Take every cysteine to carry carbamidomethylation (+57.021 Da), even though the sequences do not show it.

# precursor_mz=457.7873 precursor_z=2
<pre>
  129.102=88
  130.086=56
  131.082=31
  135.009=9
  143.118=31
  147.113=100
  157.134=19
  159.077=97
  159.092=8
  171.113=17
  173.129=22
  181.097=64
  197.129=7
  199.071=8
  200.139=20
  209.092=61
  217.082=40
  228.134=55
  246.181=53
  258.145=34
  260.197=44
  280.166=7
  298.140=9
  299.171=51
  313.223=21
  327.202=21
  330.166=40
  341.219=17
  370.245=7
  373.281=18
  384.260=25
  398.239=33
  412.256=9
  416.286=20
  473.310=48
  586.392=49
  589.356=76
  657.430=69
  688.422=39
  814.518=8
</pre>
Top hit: TGVAIGGIVK - 99%
Modified residues: none; Theoretical neutral mass: 913.5597 Da; Precursor mass error: +0.4 ppm; Share of listed intensity explained: 55%; Stretches of unproven order: T1-G2, G7-I8
Interpreted peaks: 129.102 is y(1)-H2O; 130.086 is y(1)-NH3; 131.082 is a(2); 147.113 is y(1); 159.077 is b(2); 228.134 is internal GVA; 246.181 is y(2); 258.145 is b(3); 299.171 is internal AIGG; 327.202 is internal GGIV; 341.219 is internal GVAI; 416.286 is y(4); 473.310 is y(5); 586.392 is y(6); 657.430 is y(7)

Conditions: The sample was obtained from Mus musculus. The sample: fraction: SAX fraction pH 11. The proteins were cleaved with trypsin. Peptides were fragmented with HCD.